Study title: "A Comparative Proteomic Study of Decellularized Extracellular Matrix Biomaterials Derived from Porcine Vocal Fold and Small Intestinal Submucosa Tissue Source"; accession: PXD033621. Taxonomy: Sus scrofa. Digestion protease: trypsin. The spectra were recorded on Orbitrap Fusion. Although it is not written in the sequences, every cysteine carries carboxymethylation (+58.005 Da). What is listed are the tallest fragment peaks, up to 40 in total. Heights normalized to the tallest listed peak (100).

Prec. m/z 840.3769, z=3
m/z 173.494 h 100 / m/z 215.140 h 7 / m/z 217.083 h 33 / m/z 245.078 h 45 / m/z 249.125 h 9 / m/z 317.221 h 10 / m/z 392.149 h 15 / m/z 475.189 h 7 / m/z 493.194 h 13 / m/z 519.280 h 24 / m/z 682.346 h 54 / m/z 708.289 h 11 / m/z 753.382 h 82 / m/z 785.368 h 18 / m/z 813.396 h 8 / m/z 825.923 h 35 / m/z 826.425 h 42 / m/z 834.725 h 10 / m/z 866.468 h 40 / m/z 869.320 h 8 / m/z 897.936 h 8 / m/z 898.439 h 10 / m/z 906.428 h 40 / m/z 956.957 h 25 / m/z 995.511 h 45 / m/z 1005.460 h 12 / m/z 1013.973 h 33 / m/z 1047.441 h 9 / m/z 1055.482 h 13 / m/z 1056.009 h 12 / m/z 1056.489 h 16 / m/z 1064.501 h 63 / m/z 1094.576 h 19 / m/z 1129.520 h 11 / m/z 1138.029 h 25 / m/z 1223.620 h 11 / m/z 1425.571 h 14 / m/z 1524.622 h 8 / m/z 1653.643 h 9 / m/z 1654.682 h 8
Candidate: DEFTNTCPSDKEVEIAYSDVAK 99%
Chemical formula: C107H163N25O43S
Monoisotopic mass: 2518.1057 Da
Error: +1.2 ppm
Explained intensity: 77%
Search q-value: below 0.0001
Protein's organism: Sus scrofa
Peak annotations:
ion	m/z
y3	317.221
y5	519.280
y6	682.346
y7	753.382
y8	866.468
y9	995.511
y10	1094.576
y11	1223.620
y15(2+)	825.923
y16(2+)	906.428
y17(2+)	956.957
y18(2+)	1013.973
y19(2+)	1064.501
y20(2+)	1138.029
b2	245.078
b3	392.149
b4	493.194
b6	708.289
b12	1425.571
b13	1524.622
y18-NH3(2+)	1005.460
y19-H2O(2+)	1055.482
y20-NH3(2+)	1129.520
b4-H2O	475.189
a2	217.083
FT internal	249.125
y15(2+) M+1	826.425